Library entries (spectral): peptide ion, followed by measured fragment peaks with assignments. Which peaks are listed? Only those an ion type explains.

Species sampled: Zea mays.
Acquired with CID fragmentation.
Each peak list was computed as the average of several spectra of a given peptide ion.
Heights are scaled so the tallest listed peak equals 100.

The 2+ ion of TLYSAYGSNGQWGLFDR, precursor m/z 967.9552
378.195 (39) = b3+
437.206 (62) = y3+
465.226 (36) = b4+
518.253 (74) = b5-H2O+
536.262 (69) = b5+
607.312 (89) = y5+
699.325 (80) = b6+
700.312 (35) = y12++
779.349 (38) = y14++
793.390 (100) = y6+
860.880 (86) = y15++
921.443 (31) = y7+
958.948 (43) = p-H2O++
959.438 (98) = p-NH3++
978.470 (35) = y8+
1092.507 (36) = y9+
1179.546 (34) = y10+
1236.563 (76) = y11+
1399.624 (44) = y12+
1470.657 (28) = y13+
1557.697 (20) = y14+
ID confidence: near certain

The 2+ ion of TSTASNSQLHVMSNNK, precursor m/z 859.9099
272.119 (22) = b3-H2O+
375.193 (16) = y3+
462.224 (51) = y4+
593.260 (75) = y5+
649.274 (18) = b7+
679.818 (33) = y12++
692.326 (37) = y6+
715.337 (33) = y13++
757.355 (12) = y14-NH3++
765.858 (43) = y14++
777.323 (20) = b8+
809.377 (16) = y15++
829.386 (59) = y7+
850.889 (26) = p-H2O++
851.385 (100) = p-NH3++
890.406 (16) = b9+
942.468 (27) = y8+
1027.465 (16) = b10+
1070.527 (13) = y9+
1126.535 (19) = b11+
1127.529 (23) = b11+ 13C
1157.566 (14) = y10+
1158.556 (13) = y10+ 13C
1257.570 (15) = b12+
ID confidence: near certain

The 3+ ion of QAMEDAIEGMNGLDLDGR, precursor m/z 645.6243
460.244 (30) = y4+
557.196 (16) = b5-H2O+
558.183 (16) = b5-NH3+
575.201 (18) = b5+
575.270 (94) = y5+
628.229 (29) = b6-H2O+
629.218 (29) = b6-NH3+
688.354 (40) = y6+
741.313 (20) = b7-H2O+
742.307 (16) = b7-H2O+ 13C
745.374 (100) = y7+
759.324 (41) = b7+
842.387 (28) = y8-NH3+
859.415 (94) = y8+
888.364 (16) = b8+
927.373 (19) = b9-H2O+
945.385 (36) = b9+
990.457 (17) = y9+
1030.448 (19) = y10-NH3+
1047.476 (41) = y10+
1176.513 (12) = y11+
ID confidence: near certain